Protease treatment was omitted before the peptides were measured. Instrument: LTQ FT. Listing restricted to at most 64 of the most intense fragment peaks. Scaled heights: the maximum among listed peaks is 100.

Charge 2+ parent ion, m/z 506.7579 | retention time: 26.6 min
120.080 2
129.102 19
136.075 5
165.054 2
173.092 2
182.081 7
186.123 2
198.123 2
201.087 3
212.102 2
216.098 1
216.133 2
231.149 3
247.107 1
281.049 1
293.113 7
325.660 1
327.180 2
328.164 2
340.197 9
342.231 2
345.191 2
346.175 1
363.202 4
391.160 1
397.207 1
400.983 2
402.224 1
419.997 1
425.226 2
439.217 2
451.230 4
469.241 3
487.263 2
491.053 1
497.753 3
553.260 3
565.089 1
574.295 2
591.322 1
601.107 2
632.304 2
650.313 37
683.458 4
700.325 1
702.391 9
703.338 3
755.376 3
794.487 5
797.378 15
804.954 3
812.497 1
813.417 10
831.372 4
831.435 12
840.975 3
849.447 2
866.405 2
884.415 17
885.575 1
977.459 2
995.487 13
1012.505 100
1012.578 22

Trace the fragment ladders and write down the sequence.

Taking the precursor at m/z 506.7579 with its charge of 2+, we get a neutral mass of 1011.501 Da.

For the y series, read from the C-terminus and start from water plus a proton (19.018):
y1 182.081: +163.063 = Y
y3 439.217: +257.136 = possibly A + W, or E + K, or R + T (order not shown)
y? 553.260: +114.043 = a gap consistent with N, or G + G
y? 650.313: +97.053 = P
y? 797.378: +147.065 = F
y? 884.415: +87.037 = S
From the last y ion to the intact peptide (MH+): 128.09 = K

Reading the b ions from the N-terminus, with a proton (1.007) as the start:
b2 216.133: +215.126 = possibly K + S (order not shown)
b3 363.202: +147.069 = F
b? 574.295: +211.093 = possibly N + P (order not shown)
b? 702.391: +128.096 = K
b? 831.435: +129.044 = E
End of the b ladder to MH+ - H2O: 163.06 = Y

That gives KSFP{114.043}KEY; these steps do not settle the rest.

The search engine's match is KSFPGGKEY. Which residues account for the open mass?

Gap 114.043 -> GG (114.043)
Its calculated mass is 1011.503 Da, and the precursor gives 1011.501.

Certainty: 99%
Explained peaks: 1012.505 -> p; 650.313 -> y6; 884.415 -> y8; 797.378 -> y7; 831.435 -> b8; 813.417 -> b8-H2O; 340.197 -> internal-PGGK; 702.391 -> b7; 293.113 -> y2-H2O; 182.081 -> y1; 136.075 -> Y immonium; 363.202 -> b3; 469.241 -> internal-PGGKE; 497.753 -> p-H2O^2; 553.260 -> y5; 216.133 -> b2; 632.304 -> y6-H2O; 120.080 -> F immonium; 345.191 -> b3-H2O; 198.123 -> b2-H2O; 574.295 -> b6; 212.102 -> internal-PGG; 866.405 -> y8-H2O; 439.217 -> y3; 325.660 -> y6^2; 346.175 -> b3-NH3